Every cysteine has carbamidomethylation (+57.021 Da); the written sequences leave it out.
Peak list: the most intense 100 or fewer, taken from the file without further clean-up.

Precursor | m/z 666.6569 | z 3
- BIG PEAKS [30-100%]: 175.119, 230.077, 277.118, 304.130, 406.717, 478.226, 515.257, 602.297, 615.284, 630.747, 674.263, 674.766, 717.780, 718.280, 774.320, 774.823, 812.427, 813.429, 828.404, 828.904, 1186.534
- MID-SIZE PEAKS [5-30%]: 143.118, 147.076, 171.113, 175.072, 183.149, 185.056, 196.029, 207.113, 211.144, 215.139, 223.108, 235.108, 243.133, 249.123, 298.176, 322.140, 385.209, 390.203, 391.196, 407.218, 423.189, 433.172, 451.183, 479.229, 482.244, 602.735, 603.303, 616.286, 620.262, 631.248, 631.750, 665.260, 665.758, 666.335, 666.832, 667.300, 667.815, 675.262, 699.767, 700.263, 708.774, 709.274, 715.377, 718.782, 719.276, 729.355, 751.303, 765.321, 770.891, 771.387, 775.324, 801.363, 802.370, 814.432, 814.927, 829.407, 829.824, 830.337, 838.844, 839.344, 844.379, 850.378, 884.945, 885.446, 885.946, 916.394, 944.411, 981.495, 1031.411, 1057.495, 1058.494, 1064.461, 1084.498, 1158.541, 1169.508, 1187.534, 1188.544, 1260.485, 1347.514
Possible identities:
#1 DNLDADRGSLEPLSPQDR	0.99
Elemental formula: C81H132N26O33
Monoisotopic mass: 1996.9450 Da
Precursor error: +1.9 ppm
Cleavages seen: 10 of 17
Neutral mass: 1996.949 Da
Order taken from the database: D1-N2, A5-S9, P15-D17
Assigned peaks:
y1: 175.12
b2: 230.08
internal-PLS: 298.18
y7^2: 406.72
y7^2 iso1: 407.22
y4: 515.26
y5: 602.30
y5 iso1: 603.30
y6: 715.38
y14^2: 770.89
y14^2 iso1: 771.39
y7: 812.43
y7 iso1: 813.43
y7 iso2: 814.43
y15^2: 828.40
y15^2 iso1: 828.90
y15^2 iso2: 829.41
y16^2: 884.95
y16^2 iso1: 885.45
y16^2 iso2: 885.95
b9: 944.41
b10: 1057.50
b10 iso1: 1058.49
a11: 1158.54
b11-NH3: 1169.51
b11: 1186.53
b11 iso1: 1187.53
b11 iso2: 1188.54
Looks chimeric with: SSFELSSGGDDDWHSSER, charge 3, m/z 666.61; its peaks: b2 175.07, b3 322.14, y3 391.20, b4 451.18, y4 478.23, y5 615.28, y6 801.36, y7 916.39, y11 1260.49, y12 1347.51

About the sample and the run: Experimental condition: organism: Synechococcus; treatment: cyanophage infection. Protein cleavage by trypsin. Data were collected with HCD fragmentation on Q Exactive.